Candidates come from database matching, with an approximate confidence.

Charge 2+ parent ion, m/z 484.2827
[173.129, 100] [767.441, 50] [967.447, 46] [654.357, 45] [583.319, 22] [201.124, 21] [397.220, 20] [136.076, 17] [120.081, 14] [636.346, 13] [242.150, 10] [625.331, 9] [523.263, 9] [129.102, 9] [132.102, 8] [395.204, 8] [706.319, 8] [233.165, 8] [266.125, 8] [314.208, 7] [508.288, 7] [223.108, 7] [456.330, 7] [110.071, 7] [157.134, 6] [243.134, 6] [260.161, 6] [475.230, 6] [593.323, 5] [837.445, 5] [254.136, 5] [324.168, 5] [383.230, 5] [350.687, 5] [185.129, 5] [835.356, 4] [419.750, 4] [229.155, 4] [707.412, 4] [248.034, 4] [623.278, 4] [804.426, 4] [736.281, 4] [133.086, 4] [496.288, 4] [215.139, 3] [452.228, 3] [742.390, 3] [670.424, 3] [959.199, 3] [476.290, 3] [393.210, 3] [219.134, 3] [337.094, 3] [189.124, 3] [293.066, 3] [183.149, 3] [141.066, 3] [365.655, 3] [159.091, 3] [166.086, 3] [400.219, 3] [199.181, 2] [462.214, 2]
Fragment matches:
ion	m/z
Imm-H	110.071
y1	132.102
internal-LA-28	157.134
a2	173.129
internal-LA	185.129
b2	201.124
y2-18	242.150
y2-17	243.134
y2	260.161
internal-HQ	266.125
b3	314.208
internal-SVH	324.168
internal-ASVH	395.204
y3	397.220
internal-SVHQ	452.228
y4	496.288
y5	583.319
y6-18	636.346
y6	654.357
y7	767.441
Ranked matches: {"SLLASVHQL": "99%"}
Mods: none
Intensity explained: 57%
Bonds covered: 7 of 8
From protein: Integrin alpha-X (ITGAX, P20702)
Protein positions: 214-222

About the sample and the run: Species: Homo sapiens. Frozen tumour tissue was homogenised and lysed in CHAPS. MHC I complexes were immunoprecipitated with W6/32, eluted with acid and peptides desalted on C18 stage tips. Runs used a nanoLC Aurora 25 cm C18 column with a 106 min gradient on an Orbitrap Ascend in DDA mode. Experimental condition: material: primary tumor tissue (colon); clinical group: colorectal adenocarcinoma; extract: HLA class I peptides (W6/32 immunoprecipitation). The workflow contained no protease digestion step. The instrument used was Orbitrap Ascend.